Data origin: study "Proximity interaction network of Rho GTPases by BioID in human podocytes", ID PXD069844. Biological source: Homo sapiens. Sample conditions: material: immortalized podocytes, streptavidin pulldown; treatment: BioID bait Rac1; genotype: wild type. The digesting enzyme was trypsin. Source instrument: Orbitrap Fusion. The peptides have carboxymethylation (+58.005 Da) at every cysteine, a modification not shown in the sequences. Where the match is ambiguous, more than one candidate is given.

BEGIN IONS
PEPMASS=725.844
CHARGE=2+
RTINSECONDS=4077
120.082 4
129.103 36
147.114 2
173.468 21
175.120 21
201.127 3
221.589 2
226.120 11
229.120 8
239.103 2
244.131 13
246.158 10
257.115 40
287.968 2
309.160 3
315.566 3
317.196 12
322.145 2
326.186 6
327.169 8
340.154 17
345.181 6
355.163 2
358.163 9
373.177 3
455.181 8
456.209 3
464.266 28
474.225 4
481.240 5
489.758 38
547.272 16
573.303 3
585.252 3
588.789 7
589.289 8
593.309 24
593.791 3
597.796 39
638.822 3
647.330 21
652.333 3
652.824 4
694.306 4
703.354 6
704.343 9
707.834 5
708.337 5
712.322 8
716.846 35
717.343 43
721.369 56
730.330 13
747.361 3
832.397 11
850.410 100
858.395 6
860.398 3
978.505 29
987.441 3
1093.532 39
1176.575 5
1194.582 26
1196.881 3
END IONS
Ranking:
1. (fo)-EVTDKEQEFAAR (prob. 90%)
Mods: formylation on the N-terminus
Molecular formula: C61H95N17O24
Monoisotopic mass: 1449.6736 Da
Bond coverage: 11 of 11
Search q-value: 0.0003
From protein: Band 4.1-like protein 3 (EPB41L3, Q9Y2J2)
Taxon: Homo sapiens
Precursor neutral mass: 1449.673 Da
Order taken from the database: none
Peak assignments: immonium F = 120.082, y1 = 175.120, int VT = 201.127, a2 = 229.120, b2-H2O = 239.103, int DK = 244.131, y2 = 246.158, b2 = 257.115, y3 = 317.196, int TDK-H2O = 327.169, b3-H2O = 340.154, int TDK = 345.181, int DKE-H2O = 355.163, b3 = 358.163, int DKE = 373.177, b4-H2O = 455.181, y4 = 464.266, int TDKE = 474.225, y8-NH3++ = 481.240, y8++ = 489.758, y9++ = 547.272, y10-H2O++ = 588.789, y10-NH3++ = 589.289, y5 = 593.309, y10++ = 597.796, y11-NH3++ = 638.822, y11++ = 647.330, y6-H2O = 703.354, y6-NH3 = 704.343, b6-H2O = 712.322, parent-H2O++ = 716.846, parent-NH3++ = 717.343, y6 = 721.369, b6 = 730.330, y7-H2O = 832.397, y7 = 850.410, b7 = 858.395, y8 = 978.505, b8 = 987.441, y9 = 1093.532, y10-H2O = 1176.575, y10 = 1194.582